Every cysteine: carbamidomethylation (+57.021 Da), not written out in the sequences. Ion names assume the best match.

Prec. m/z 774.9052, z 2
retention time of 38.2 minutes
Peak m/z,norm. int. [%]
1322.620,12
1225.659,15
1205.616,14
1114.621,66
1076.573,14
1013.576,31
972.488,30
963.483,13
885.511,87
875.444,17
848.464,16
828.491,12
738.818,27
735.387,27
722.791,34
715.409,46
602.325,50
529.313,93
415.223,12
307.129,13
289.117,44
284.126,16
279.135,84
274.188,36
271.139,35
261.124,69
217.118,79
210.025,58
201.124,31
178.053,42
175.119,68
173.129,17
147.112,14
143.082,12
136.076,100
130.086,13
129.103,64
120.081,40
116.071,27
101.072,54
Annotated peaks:
175.119,y1 +R
274.188,y2 +V
602.325,y5 +AQE
715.409,y6 +L
828.491,y7 +L
885.511,y8 +G
1013.576,y9 +Q
1114.621,y10 +T
307.129,b2 +[Acetyl]-TY
1225.659,y11-17
289.117,b2-18
116.071,a1
279.135,a2
101.072,imm Q
136.076,imm Y
Best match: [Acetyl]-TYQTQGLLAQEVR (0.99)
PTMs: acetylation on the N-terminus
Molecular formula: C67H109N19O23
Theoretical neutral mass: 1547.7944 Da
Precursor mass error: +1.0 ppm
Bonds covered: 9 of 12
Order not fixed by the main ion series: T1-Y2, A9-E11

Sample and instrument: organism=Homo sapiens. Experimental condition: material: ejaculated spermatozoa. The digest was prepared with trypsin. The technique used to fragment the peptides was HCD.